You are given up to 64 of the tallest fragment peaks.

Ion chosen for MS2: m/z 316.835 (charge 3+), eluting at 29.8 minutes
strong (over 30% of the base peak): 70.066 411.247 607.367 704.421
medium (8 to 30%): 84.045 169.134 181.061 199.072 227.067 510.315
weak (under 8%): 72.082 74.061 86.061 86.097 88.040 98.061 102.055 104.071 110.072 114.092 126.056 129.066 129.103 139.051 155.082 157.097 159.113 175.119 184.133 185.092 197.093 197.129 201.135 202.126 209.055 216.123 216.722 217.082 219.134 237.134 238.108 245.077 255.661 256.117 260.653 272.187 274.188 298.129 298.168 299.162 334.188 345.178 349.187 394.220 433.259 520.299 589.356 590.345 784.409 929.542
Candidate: EDPPVHVR, 99%
Modified residues: none; Calculated mass: 947.4825 Da; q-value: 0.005; Order not fixed by the main ion series: E1-D2
Assignments: 70.066 is Imm-P | 72.082 is Imm-V | 84.045 is Imm-E-H2O | 88.040 is Imm-D | 102.055 is a1 | 110.072 is Imm-H | 169.134 is internal PV-CO | 175.119 is y1 | 197.129 is internal PV | 217.082 is a2 | 227.067 is b2-H2O | 237.134 is internal VH | 245.077 is b2 | 255.661 is y4²⁺ | 274.188 is y2 | 334.188 is internal PVH | 394.220 is y3-NH3 | 411.247 is y3 | 433.259 is internal PVHV | 510.315 is y4 | 590.345 is y5-NH3 | 607.367 is y5 | 704.421 is y6

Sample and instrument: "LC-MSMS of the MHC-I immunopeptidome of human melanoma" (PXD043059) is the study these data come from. Source species: Homo sapiens. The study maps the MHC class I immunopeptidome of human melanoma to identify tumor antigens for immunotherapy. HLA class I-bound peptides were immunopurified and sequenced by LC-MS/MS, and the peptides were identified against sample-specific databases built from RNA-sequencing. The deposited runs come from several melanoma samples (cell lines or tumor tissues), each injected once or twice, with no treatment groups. Recorded for this sample: extract: MHC class I immunoprecipitated peptides. These are peptides measured without any protease digest. Which instrument? orbitrap.